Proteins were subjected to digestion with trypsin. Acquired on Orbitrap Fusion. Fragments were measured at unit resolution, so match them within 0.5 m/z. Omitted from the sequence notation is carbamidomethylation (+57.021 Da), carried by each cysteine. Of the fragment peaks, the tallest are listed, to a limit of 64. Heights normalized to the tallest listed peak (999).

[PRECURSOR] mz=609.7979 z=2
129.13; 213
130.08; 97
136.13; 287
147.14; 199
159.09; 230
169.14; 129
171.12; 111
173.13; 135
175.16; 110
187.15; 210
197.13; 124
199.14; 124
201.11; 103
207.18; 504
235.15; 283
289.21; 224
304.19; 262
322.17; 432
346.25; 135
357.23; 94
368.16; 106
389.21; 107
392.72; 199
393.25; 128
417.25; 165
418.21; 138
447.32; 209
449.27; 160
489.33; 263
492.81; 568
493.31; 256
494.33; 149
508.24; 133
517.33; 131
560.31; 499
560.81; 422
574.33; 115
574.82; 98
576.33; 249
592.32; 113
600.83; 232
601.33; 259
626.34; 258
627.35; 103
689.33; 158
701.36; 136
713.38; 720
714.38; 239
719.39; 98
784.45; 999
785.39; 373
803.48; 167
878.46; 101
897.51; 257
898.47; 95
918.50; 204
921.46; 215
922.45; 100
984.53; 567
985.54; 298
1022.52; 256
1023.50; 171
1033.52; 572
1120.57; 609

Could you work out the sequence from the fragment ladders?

Precursor neutral mass is 1217.581 Da (m/z 609.7979, charge state 2+).

The y series goes from the C-terminus, and its starting value is water plus a proton (19.018):
y1 175.16: +156.14 = R
y2 289.21: +114.05 = N
y3 418.21: +129.00 = E
y4 489.33: +71.12 = A
y5 626.34: +137.01 = H
y6 713.38: +87.04 = S
y7 784.45: +71.07 = A
y8 897.51: +113.06 = L/I
y9 984.53: +87.02 = S
Step from the last y ion to MH+: 234.06 = a gap consistent with A + Y, or F + S, or H + P, or M(+15.99) + S

The b-ion series, read from the N-terminus, with a start of 1.007 (one proton):
b2 235.15: +234.14 = a gap consistent with A + Y, or F + S, or H + P, or M(+15.99) + S
b3 322.17: +87.02 = S

That gives [234.14 Da]SLASHAENR; these steps do not settle the rest. L is written for L/I.

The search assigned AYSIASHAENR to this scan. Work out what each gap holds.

234.14: AY, 234.100 by calculation
Peptide mass: 1217.579 Da (calculated).

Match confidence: near certain, 99%
Fragment assignments:
mz,ion
136.13,imm(Y)
175.16,y1
207.18,a2
235.15,b2
289.21,y2
304.19,b3-H2O
322.17,b3
357.23,y6²⁺
392.72,y7²⁺
417.25,b4-H2O
418.21,y3
449.27,y8²⁺
489.33,y4
492.81,y9²⁺
574.33,y10²⁺
600.83,p-H2O²⁺
626.34,y5
627.35,y5 iso1
713.38,y6
714.38,y6 iso1
784.45,y7
785.39,y7 iso1
897.51,y8
898.47,y8 iso1
984.53,y9
985.54,y9 iso1